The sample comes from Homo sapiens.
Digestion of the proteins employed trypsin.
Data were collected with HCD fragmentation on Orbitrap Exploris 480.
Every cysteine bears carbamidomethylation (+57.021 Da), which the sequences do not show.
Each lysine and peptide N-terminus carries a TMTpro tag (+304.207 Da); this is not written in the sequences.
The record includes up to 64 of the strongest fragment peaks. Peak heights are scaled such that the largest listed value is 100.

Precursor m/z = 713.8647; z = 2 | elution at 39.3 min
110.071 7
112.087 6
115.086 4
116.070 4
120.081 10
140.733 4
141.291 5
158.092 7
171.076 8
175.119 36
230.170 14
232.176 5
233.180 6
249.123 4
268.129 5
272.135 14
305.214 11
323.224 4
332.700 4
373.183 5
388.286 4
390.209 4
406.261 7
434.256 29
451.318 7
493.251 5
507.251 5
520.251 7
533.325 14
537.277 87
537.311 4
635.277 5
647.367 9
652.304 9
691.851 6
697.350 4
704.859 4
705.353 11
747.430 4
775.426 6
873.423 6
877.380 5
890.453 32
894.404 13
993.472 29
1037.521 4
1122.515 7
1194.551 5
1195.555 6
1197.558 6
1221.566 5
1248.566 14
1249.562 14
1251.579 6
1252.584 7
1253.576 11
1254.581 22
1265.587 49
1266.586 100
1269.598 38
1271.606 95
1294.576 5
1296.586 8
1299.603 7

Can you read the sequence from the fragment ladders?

Precursor at m/z 713.8647 and 2+, hence neutral mass 1425.715 Da.

The y series goes from the C-terminus, and its starting value is water plus a proton (19.018):
y1 175.119: +156.101 = R
y3 390.209: +215.090 = a gap, perhaps N + T, or Q + S
y4 537.277: +147.068 = F
y5 652.304: +115.027 = D
y7 894.404: +242.100 = a gap, perhaps N + Q
y8 993.472: +99.068 = V
Subtract the last y ion from the whole peptide (MH+): 433.25 = E with the terminal +304.21

b ladder, starting at 1.007 for a proton, read from the N-terminus:
b1 434.256: +433.249 = E with the terminal +304.21
b2 533.325: +99.069 = V
b3 647.367: +114.042 = N
b4 775.426: +128.059 = Q
b5 890.453: +115.027 = D
b6 1037.521: +147.068 = F
Delta mass, final b ion to full peptide (MH+ minus water): 371.19 = an unread stretch

Sequence with mass gaps: EVNQDF[215.090]R.

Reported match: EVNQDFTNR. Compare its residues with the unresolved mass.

TN weighs 215.091, for the gap of 215.090.
Total: 1425.717 Da calculated, 1425.715 Da from the precursor.

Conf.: 0.99
Peak assignments:
112.087  immonium R-NH3
120.081  immonium F
158.092  y1-NH3
175.119  y1
272.135  y2-NH3
305.214  intact tag
373.183  y3-NH3
390.209  y3
406.261  a1
434.256  b1
520.251  y4-NH3
533.325  b2
537.277  y4
635.277  y5-NH3
647.367  b3
652.304  y5
704.859  p-H2O++
705.353  p-NH3++
747.430  a4
775.426  b4
873.423  b5-NH3
877.380  y7-NH3
890.453  b5
894.404  y7
993.472  y8
1037.521  b6